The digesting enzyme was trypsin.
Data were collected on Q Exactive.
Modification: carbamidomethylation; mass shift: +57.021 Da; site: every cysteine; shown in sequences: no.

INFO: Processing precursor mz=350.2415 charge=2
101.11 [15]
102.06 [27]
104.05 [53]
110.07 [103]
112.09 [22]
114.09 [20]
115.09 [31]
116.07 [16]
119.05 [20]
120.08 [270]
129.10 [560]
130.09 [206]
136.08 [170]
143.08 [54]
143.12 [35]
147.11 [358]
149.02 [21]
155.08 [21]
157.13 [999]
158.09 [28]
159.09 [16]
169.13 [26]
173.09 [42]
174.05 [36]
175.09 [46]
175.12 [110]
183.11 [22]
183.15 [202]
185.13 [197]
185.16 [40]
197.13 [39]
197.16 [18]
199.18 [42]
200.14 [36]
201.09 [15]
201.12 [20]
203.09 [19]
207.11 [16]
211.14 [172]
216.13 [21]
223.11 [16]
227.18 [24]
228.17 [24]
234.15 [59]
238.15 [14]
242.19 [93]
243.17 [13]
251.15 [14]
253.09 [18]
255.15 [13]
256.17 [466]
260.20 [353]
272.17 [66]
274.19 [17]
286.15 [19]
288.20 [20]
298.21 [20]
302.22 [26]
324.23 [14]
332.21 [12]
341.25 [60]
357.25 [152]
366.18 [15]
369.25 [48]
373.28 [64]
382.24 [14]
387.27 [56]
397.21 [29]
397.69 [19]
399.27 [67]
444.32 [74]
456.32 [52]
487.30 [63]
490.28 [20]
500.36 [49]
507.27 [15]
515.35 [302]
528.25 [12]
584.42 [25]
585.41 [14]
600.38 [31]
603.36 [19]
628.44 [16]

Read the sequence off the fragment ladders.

The precursor's neutral mass is 698.468 Da, given m/z 350.2415 and charge 2+.

y ions, from the C-terminus, starting at water plus a proton (19.018):
y1 147.11: +128.09 = K
y2 260.20: +113.09 = L/I
y3 373.28: +113.08 = L/I
y4 444.32: +71.04 = A
y5 515.35: +71.03 = A
y6 628.44: +113.09 = L/I
Delta (MH+ - last y): 71.04 = A

The b ladder begins at 1.007 (a proton) and is read from the N-terminus:
b2 185.13: +184.12 = a gap that could be A + L/I
b3 256.17: +71.04 = A

Result: AIAAILK, 698.469 Da (calculated). The masses do not tell L from I, so that choice is not read from the ladders.

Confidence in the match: confident, 99%
Peak identities:
y1 147.11
y2 260.20
y3 373.28
y4 444.32
y5 515.35
y6 628.44
b2 185.13
b3 256.17
y1-H2O 129.10
y1-NH3 130.09
y2-H2O 242.19
y2-NH3 243.17
b3-H2O 238.15
a2 157.13
a3 228.17
int AA-CO 115.09
int AA 143.08
int IL-CO 199.18
int IL 227.18
int AIL 298.21
int IAAI 369.25
immonium K 101.11